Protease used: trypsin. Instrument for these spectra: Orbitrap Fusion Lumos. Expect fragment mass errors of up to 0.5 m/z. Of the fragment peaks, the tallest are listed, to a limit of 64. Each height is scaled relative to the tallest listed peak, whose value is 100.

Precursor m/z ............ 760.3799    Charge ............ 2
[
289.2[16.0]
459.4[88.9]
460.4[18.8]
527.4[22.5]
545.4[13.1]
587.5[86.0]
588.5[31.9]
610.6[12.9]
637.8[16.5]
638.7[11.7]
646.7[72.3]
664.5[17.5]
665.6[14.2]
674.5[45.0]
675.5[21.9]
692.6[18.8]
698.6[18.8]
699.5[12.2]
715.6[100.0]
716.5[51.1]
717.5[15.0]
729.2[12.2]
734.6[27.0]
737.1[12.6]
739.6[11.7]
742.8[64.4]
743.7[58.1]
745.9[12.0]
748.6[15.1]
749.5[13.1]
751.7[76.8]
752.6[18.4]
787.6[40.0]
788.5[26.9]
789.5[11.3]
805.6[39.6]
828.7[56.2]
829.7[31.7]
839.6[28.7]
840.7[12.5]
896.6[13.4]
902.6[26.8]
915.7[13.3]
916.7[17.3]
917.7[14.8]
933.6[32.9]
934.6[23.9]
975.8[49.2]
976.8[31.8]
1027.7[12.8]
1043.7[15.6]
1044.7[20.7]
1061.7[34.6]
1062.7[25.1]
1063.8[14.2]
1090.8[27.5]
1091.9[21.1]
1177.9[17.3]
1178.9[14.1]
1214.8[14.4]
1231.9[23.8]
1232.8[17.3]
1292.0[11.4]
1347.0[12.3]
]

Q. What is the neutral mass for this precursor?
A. Computed: 1518.745 Da. Method: (m/z − 1.00728) × 2.

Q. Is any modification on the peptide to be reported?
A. No, none to report.

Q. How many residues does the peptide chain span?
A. Residues: 13.

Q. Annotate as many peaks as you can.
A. 289.2: y2; 459.4: y4; 587.5: y5; 715.6: y6; 828.7: y7; 975.8: y8; 1090.8: y9; 1177.9: y10; 1292.0: y11; 646.7: y11++; 545.4: b5; 692.6: b6; 805.6: b7; 933.6: b8; 1061.7: b9; 1231.9: b11; 527.4: b5-H2O; 674.5: b6-H2O; 787.6: b7-H2O; 915.7: b8-H2O; 1043.7: b9-H2O; 1044.7: b9-NH3; 1214.8: b11-NH3; 664.5: a6; 751.7: prec-H2O++; 460.4: y4 13C; 588.5: y5 13C; 716.5: y6 13C; 829.7: y7 13C; 934.6: b8 13C; 976.8: y8 13C; 1062.7: b9 13C; 1091.9: y9 13C; 1178.9: y10 13C; 1232.8: b11 13C

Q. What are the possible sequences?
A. EVNSDFLQQGLNR (firm)

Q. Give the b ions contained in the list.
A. b5, b6, b7, b8, b9 and b11.

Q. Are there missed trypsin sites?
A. It has none.

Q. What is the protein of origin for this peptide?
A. Uncharacterized protein (SELMODRAFT_168461, D8R530), residues 338 to 350; it is shared, with other genes numbering 1.